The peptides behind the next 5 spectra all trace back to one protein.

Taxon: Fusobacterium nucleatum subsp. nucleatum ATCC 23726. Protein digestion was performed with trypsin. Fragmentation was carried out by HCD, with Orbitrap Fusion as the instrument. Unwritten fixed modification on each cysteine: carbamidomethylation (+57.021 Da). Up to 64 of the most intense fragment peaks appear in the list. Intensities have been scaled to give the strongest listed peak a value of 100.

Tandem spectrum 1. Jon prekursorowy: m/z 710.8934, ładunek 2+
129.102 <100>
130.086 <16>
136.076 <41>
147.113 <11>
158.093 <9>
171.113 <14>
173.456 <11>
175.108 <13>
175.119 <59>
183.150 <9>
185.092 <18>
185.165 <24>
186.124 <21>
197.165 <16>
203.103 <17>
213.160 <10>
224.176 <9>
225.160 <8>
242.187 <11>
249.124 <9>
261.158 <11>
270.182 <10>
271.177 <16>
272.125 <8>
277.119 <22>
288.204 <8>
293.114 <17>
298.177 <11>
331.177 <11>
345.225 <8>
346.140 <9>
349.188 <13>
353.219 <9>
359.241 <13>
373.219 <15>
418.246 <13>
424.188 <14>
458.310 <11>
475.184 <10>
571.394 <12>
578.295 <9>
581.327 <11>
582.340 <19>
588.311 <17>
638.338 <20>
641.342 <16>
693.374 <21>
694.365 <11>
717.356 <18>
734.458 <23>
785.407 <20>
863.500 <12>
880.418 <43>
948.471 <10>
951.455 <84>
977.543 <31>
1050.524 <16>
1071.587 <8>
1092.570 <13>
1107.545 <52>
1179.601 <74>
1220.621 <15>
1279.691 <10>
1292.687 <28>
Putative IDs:
#1 KLSDNEYLVAIR	confident, 99%
Ion assignments:
- 136.076: imm(Y)
- 158.093: y1-NH3
- 175.119: y1
- 224.176: b2-H2O
- 225.160: b2-NH3
- 242.187: b2
- 271.177: y2-NH3
- 288.204: y2
- 359.241: y3
- 458.310: y4
- 571.394: y5
- 638.338: y11-NH3++
- 734.458: y6
- 863.500: y7
- 977.543: y8
- 1092.570: y9
- 1179.601: y10
- 1292.687: y11

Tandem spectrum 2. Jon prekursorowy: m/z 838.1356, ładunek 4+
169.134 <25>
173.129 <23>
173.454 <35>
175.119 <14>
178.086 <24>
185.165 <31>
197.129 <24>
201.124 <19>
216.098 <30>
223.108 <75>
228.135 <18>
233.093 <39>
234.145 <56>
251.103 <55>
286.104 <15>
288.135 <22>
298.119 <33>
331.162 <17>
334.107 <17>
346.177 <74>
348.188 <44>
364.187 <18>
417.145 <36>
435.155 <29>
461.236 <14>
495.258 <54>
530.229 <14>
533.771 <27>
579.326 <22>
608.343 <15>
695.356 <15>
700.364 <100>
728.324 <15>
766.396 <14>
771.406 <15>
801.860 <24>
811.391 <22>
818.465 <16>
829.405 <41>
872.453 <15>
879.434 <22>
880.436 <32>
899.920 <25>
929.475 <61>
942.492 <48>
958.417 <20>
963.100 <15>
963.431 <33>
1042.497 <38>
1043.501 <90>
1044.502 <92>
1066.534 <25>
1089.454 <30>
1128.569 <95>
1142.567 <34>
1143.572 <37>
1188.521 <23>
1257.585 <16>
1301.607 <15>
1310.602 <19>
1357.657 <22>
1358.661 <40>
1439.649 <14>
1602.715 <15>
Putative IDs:
#1 YSLVEETRPDETMPVYEDEHGTYIFNSK	confident, 99%
Ion assignments:
- 223.108: a2
- 233.093: b2-H2O
- 234.145: y2
- 251.103: b2
- 331.162: y3-NH3
- 346.177: b3-H2O
- 348.188: y3
- 364.187: b3
- 495.258: y4
- 533.771: y9++
- 608.343: y5
- 771.406: y6
- 801.860: y13++
- 872.453: y7
- 899.920: y15++
- 929.475: y8
- 963.100: y24+++
- 963.431: y24+++ isotope
- 1066.534: y9
- 1301.607: b11-H2O
- 1310.602: y11
- 1439.649: y12
- 1602.715: y13
Probably co-isolated: MSDTIWLEPAAANEK (2+), giving b3 334.107, b4 435.155, y4 461.236, y7 700.364, y8 829.405, y9 942.492, y10 1128.569

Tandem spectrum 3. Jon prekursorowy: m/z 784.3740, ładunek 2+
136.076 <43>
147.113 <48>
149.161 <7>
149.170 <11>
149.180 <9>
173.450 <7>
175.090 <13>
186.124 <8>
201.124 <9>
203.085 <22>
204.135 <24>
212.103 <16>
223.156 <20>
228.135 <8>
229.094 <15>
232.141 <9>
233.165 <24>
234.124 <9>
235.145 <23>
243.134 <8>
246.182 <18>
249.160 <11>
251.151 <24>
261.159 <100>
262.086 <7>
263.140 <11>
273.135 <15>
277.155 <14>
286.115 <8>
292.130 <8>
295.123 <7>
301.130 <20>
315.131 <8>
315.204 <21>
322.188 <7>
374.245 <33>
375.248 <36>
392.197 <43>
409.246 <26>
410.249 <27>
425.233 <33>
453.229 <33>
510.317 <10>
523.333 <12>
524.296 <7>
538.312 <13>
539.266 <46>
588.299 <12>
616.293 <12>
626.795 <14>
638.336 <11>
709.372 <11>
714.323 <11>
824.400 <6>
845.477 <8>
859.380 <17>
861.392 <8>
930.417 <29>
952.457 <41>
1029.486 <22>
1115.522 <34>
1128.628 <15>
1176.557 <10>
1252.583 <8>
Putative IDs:
#1 MALHYGADAVFMGGK	confident, 99%
Ion assignments:
- 136.076: imm(Y)
- 147.113: y1
- 175.090: a2
- 186.124: y2-H2O
- 203.085: b2
- 204.135: y2
- 223.156: internal-LH-CO
- 251.151: internal-LH
- 261.159: y3
- 273.135: internal-HY-CO
- 292.130: internal-YGA
- 301.130: internal-HY
- 315.131: internal-GADA
- 322.188: internal-ALH
- 392.197: y4
- 425.233: a4
- 453.229: b4
- 539.266: y5
- 588.299: a5
- 616.293: b5
- 626.795: y12++
- 638.336: y6
- 709.372: y7
- 824.400: y8
- 859.380: b8
- 930.417: b9
- 952.457: y10
- 1029.486: b10
- 1115.522: y11
- 1176.557: b11
- 1252.583: y12

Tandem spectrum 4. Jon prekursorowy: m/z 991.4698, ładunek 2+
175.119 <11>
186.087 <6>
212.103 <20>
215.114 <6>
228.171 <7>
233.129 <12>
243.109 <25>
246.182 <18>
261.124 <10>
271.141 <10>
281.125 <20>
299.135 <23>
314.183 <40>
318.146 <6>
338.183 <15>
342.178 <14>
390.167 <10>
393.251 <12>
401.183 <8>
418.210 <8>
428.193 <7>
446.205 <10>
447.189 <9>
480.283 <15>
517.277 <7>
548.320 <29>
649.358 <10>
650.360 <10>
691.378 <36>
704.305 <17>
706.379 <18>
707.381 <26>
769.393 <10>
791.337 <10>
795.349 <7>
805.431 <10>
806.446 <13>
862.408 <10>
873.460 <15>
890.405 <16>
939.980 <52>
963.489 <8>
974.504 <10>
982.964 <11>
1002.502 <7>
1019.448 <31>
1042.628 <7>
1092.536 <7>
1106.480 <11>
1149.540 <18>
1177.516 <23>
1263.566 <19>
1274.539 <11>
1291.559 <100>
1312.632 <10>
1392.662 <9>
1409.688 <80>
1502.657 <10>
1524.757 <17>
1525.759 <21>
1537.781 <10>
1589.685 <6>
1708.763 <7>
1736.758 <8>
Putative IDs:
#1 MGRETESVESANPNSFVK	confident, 99%
Ion assignments:
- 228.171: y2-H2O
- 246.182: y2
- 281.125: internal-PNS-H2O
- 299.135: internal-PNS
- 393.251: y3
- 446.205: internal-PNSF
- 480.283: y4
- 691.378: y6
- 704.305: b6
- 791.337: b7
- 795.349: b15++
- 862.408: a8
- 890.405: b8
- 963.489: y9
- 982.964: prec-NH3++
- 1019.448: b9
- 1092.536: y10
- 1106.480: b10
- 1177.516: b11
- 1263.566: a12
- 1274.539: b12-NH3
- 1291.559: b12
- 1502.657: b14
- 1589.685: b15
- 1708.763: a16
- 1736.758: b16

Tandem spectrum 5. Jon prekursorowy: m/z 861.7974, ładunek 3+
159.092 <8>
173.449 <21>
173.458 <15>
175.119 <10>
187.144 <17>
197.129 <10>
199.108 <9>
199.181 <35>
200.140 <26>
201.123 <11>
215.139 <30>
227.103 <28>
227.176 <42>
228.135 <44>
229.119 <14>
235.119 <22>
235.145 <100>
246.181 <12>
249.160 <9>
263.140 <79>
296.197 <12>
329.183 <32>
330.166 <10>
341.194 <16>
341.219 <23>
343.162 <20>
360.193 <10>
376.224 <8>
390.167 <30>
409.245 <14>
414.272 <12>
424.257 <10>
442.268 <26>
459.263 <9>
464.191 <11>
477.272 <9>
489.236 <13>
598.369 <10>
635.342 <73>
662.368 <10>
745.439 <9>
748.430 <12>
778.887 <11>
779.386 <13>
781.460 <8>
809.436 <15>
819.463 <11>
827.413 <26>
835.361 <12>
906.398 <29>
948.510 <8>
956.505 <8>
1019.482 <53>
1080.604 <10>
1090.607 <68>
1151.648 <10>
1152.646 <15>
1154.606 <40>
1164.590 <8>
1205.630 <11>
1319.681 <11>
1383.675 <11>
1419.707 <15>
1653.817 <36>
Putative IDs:
#1 VYITLNIIPHNDELEALPEYVK	confident, 99%
Ion assignments:
- 235.145: a2
- 246.181: y2
- 263.140: b2
- 329.183: internal-TLN
- 341.219: internal-LNI
- 376.224: b3
- 390.167: internal-PEY
- 409.245: y3
- 442.268: internal-ITLN
- 459.263: b4-H2O
- 464.191: internal-PHND
- 477.272: b4
- 489.236: internal-PEYV
- 635.342: y5
- 748.430: y6
- 778.887: y13++
- 779.386: y13++ isotope
- 809.436: b14-H2O++
- 819.463: y7
- 827.413: y14++
- 948.510: y8
- 1419.707: y12
- 1653.817: y14

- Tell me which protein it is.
  Peptidase, U32 family (yegQ, D5RCV1).

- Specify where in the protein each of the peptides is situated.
  MALHYGADAVFMGGK (21-35), VYITLNIIPHNDELEALPEYVK (65-86), YSLVEETRPDETMPVYEDEHGTYIFNSK (203-230), KLSDNEYLVAIR (333-344), MGRETESVESANPNSFVK (376-393).

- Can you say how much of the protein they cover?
  23% coverage, from 95 of 410 residues.